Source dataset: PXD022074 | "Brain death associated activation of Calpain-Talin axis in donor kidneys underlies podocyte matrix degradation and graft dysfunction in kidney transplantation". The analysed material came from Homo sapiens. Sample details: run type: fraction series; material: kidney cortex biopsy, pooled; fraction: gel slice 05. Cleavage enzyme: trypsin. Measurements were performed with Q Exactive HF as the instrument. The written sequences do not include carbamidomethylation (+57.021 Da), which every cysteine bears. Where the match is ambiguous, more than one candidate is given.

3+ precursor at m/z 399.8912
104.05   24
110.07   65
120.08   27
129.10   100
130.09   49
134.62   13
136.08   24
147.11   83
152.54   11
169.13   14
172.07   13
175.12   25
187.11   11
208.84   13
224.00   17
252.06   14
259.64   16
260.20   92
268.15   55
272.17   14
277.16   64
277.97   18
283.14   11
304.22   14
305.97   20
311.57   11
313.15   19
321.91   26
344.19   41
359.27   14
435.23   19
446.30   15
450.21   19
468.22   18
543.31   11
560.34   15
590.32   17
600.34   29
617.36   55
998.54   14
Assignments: imm H 110.07, y1-H2O 129.10, y1-NH3 130.09, y1 147.11, int. GN 172.07, int. SV 187.11, y2 260.20, y3 359.27, y4 446.30, b5-H2O 450.21, b5 468.22, y5-NH3 543.31, y5 560.34, y6-NH3 600.34, y6 617.36
Top hit: ATHGTLGNSVLK (confident)
Elemental formula: C51H88N16O17
Mass error: +0.4 ppm
Protein match: Solute carrier family 22 member 12 (SLC22A12, Q96S37)
Precursor neutral mass: 1196.652 Da
Order not shown by the fragments: A1-T5